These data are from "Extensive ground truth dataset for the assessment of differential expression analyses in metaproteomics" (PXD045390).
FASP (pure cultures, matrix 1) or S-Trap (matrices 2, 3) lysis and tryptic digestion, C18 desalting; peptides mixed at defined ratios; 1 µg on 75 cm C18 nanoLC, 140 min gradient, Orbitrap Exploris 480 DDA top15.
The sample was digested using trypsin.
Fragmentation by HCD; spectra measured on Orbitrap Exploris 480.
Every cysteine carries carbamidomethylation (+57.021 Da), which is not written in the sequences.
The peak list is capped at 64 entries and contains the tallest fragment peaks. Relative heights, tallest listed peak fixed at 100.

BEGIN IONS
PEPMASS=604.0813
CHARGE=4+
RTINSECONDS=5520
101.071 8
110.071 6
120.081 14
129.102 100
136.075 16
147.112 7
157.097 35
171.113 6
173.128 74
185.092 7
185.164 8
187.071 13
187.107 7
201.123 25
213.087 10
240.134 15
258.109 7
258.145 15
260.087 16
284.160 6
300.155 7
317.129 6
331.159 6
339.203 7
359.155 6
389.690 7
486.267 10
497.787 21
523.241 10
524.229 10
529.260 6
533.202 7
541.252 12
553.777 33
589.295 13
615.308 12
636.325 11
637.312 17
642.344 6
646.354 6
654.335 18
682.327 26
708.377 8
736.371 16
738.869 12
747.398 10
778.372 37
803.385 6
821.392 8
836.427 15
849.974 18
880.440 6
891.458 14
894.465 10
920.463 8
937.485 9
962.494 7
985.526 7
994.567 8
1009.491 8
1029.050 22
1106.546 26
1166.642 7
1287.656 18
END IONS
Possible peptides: {"GVTVSGDVGLIKPDIAIYETHTK": "80%", "GVTVSGDVGLIKPDLAIYETHTK": "15%"}
These differ only by I and L, which have the same mass.
Measured neutral mass: 2412.296 Da
Ion assignments for the first candidate: imm H (110.071), a2 (129.102), imm Y (136.075), y1 (147.112), b2 (157.097), b3-H2O (240.134), b3 (258.145), SGD internal (260.087), DIA internal (300.155), b4-H2O (339.203), VSGD internal (359.155), y6 2+ (389.690), y4 (486.267), y5 (615.308), y12 2+ (708.377), y6 (778.372), y15 2+ (849.974), y7 (891.458), y8 (962.494), y18 2+ (985.526), y19 2+ (1029.050), y11 (1287.656)
Looks chimeric with: QQFHIPSVLGEAPDFTDQQKK (4+), giving b4 (541.252), y5 (646.354), b5 (654.335), y6 (747.398), y7 (894.465), b8 (937.485), y8 (1009.491), y9 (1106.546)